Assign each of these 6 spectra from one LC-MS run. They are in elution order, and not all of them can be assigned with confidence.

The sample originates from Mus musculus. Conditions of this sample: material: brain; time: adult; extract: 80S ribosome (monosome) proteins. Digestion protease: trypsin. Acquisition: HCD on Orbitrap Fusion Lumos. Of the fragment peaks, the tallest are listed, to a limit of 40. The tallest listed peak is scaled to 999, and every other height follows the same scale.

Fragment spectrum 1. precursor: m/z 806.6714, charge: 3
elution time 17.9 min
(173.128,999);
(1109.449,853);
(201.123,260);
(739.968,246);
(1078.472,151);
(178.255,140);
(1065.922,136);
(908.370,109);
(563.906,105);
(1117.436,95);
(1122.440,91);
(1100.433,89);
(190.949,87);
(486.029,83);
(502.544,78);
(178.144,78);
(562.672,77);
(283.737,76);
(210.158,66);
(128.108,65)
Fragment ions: {"1078.472": "y9", "908.370": "y15²⁺", "1065.922": "y18²⁺", "1109.449": "y19²⁺", "201.123": "b2", "1100.433": "y19-H2O²⁺", "173.128": "a2"}
ID: TVSGEESHC[+57.0215]ESHDLETESEQK - uncertain, 60%
Measured neutral mass: 2416.992 Da

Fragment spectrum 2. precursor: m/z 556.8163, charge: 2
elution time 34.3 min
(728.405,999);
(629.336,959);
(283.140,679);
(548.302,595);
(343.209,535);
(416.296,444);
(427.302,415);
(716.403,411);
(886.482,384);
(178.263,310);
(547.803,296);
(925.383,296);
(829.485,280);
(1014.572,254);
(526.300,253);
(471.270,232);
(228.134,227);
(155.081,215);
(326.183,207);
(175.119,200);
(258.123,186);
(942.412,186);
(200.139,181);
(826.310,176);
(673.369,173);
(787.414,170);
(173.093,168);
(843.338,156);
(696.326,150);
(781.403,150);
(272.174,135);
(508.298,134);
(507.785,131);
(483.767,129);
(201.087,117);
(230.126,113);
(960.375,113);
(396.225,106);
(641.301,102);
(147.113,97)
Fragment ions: {"175.119": "y1", "272.174": "y2", "629.336": "y6", "728.405": "y7", "200.139": "b2", "483.767": "y10-H2O²⁺", "547.803": "prec-H2O²⁺", "548.302": "prec-NH3²⁺"}
ID: KAQGVSGGRPR - outside chance, 30%
Measured neutral mass: 1111.618 Da

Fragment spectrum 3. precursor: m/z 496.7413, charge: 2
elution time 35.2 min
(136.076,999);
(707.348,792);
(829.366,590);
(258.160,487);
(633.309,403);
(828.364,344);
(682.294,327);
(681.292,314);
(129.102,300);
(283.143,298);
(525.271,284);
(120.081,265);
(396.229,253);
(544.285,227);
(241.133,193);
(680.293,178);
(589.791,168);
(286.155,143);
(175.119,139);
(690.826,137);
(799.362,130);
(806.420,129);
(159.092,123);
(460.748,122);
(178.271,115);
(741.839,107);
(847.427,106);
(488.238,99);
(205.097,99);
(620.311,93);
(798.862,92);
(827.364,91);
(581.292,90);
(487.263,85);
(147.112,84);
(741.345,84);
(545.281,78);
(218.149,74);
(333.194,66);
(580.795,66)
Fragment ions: no ion series assigned
ID: none found
Measured neutral mass: 991.468 Da

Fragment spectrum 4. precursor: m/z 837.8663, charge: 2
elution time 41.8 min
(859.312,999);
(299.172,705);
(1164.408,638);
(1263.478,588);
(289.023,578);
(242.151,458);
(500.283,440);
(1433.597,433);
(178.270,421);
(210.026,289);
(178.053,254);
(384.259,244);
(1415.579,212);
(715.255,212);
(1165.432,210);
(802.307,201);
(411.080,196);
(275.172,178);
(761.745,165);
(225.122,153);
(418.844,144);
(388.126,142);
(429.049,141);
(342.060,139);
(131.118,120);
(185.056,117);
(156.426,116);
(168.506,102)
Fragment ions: no ion series assigned
ID: none found
Measured neutral mass: 1673.718 Da

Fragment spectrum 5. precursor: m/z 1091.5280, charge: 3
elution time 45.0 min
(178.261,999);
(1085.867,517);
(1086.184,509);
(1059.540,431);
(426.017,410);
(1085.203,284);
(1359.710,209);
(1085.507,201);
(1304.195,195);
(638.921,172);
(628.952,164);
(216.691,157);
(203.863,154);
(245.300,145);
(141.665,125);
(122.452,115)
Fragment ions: no ion series assigned
ID: no peptide assigned
Measured neutral mass: 3271.562 Da

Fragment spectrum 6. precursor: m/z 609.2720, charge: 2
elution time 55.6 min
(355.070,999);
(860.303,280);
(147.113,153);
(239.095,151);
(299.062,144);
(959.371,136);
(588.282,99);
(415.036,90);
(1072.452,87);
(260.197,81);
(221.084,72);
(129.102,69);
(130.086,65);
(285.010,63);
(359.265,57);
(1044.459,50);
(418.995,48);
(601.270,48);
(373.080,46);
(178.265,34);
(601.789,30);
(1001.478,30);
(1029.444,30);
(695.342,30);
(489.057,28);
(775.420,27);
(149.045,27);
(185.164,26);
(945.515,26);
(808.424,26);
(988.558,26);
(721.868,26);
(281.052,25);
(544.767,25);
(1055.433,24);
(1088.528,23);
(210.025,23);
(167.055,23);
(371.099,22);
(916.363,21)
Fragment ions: no ion series assigned
ID: no peptide assigned
Measured neutral mass: 1216.529 Da